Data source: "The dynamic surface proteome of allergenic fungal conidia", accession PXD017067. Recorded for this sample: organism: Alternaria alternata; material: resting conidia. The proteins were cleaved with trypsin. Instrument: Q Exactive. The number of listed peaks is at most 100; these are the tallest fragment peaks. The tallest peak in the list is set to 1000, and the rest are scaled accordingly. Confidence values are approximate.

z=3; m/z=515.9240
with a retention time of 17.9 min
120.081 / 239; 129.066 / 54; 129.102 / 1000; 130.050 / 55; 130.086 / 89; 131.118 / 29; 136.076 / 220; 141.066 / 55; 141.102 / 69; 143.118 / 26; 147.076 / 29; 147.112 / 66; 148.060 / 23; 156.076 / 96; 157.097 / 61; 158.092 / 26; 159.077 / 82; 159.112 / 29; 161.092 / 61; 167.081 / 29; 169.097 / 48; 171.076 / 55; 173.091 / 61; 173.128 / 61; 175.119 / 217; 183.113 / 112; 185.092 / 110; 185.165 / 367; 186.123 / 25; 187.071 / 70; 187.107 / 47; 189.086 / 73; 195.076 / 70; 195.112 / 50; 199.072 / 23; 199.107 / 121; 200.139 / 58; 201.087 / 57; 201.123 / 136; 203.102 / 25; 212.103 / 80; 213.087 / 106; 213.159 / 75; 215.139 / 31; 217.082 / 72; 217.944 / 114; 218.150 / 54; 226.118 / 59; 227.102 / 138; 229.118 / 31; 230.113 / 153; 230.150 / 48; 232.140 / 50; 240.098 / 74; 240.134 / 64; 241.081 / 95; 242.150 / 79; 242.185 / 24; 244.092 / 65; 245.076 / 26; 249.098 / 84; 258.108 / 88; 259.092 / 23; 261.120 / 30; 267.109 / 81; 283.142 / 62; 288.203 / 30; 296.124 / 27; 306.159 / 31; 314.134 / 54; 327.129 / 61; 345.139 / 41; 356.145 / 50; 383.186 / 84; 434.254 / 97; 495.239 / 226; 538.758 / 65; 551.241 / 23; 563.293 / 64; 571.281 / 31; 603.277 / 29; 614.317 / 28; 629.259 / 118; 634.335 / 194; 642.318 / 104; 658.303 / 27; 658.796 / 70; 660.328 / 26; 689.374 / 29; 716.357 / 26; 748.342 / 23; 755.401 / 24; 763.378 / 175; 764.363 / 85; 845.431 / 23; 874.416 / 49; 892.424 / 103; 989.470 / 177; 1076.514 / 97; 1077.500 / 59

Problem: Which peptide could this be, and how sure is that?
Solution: VLQESPEEAEKMR
Conf.: almost certain, 99%
Could also be: nothing close

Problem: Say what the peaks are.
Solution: 185.165 a2, 495.239 y8^2+, 175.119 y1, 634.335 y5, 989.470 y8, 763.378 y6, 892.424 y7, 1076.514 y9, 434.254 y3, 213.159 b2, 658.796 y11-NH3^2+, 538.758 y9^2+, 563.293 y4, 327.129 int(QES-H2O), 314.134 int(ESP), 356.145 int(PEE), 874.416 y7-H2O, 345.139 int(QES), 306.159 y2, 603.277 y10^2+, 296.124 int(ESP-H2O), 658.303 y11-H2O^2+, 158.092 y1-NH3

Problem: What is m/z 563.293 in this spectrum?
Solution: m/z 563.293 is y4: the last 4 residues (EKMR), charge 1+.

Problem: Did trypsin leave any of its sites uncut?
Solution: 1 altogether: after K11.